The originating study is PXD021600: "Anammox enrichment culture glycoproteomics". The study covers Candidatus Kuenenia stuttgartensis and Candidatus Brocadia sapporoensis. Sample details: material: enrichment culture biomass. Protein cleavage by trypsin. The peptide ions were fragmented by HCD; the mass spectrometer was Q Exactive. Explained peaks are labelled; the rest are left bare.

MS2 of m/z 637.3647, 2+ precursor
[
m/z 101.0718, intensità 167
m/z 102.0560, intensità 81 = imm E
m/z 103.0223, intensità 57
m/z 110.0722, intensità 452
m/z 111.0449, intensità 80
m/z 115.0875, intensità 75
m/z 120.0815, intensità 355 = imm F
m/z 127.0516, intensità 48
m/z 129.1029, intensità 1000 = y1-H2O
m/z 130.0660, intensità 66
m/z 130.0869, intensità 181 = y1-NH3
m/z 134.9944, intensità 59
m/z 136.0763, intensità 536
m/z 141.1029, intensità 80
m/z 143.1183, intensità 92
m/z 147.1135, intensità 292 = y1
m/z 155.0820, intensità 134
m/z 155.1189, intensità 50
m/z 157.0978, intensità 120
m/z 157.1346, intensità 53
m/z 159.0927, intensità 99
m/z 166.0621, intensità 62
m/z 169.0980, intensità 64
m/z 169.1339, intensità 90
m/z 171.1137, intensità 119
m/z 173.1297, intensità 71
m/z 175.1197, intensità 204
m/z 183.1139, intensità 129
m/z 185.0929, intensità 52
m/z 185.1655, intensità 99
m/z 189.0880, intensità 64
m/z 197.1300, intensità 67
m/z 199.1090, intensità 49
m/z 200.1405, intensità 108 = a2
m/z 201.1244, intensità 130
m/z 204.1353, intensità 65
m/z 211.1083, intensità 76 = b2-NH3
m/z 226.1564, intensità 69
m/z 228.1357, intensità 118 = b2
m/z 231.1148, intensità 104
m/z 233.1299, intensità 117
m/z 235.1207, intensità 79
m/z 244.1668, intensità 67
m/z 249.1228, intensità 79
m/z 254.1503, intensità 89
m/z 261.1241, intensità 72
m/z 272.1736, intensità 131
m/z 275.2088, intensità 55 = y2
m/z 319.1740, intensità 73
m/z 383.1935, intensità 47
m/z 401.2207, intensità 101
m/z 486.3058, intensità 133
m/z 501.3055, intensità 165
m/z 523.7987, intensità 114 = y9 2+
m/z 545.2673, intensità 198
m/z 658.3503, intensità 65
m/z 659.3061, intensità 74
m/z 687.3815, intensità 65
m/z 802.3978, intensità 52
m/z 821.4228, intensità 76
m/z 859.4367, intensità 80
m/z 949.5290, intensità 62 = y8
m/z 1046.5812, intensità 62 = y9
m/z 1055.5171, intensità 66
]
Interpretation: LNPGVEFEIKK (90%)
Formula: C59H96N14O17; Theoretical neutral mass: 1272.7078 Da; Precursor mass error: +5.5 ppm; Species: Kuenenia stuttgartiensis